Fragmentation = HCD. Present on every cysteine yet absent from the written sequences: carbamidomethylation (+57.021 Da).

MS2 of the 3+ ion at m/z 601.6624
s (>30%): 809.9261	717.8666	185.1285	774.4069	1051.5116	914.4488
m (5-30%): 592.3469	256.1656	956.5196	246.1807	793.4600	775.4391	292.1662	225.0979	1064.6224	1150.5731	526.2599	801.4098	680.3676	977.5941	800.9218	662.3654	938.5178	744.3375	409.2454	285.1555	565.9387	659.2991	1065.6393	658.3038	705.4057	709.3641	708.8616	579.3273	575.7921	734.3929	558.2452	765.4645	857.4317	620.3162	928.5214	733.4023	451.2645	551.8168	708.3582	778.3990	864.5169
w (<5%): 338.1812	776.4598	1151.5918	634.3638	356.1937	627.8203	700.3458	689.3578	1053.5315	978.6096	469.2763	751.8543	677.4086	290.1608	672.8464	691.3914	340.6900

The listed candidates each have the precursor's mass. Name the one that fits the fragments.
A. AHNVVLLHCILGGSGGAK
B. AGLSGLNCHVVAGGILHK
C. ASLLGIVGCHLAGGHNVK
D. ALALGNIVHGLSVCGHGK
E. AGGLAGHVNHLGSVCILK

D (ALALGNIVHGLSVCGHGK).

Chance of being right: 99%
Fragment assignments: 185.1285 -> b2, 256.1656 -> b3, 285.1555 -> internal LGN, 356.1937 -> internal ALGN, 526.2599 -> y10^2, 558.2452 -> y5, 575.7921 -> y11^2, 689.3578 -> y13^2, 708.8616 -> y14-H2O^2, 709.3641 -> y14-H2O^2+i, 717.8666 -> y14^2, 744.3375 -> y7, 774.4069 -> y15^2, 800.9218 -> y16-H2O^2, 801.4098 -> y16-NH3^2, 809.9261 -> y16^2, 857.4317 -> y8, 914.4488 -> y9, 1051.5116 -> y10, 1150.5731 -> y11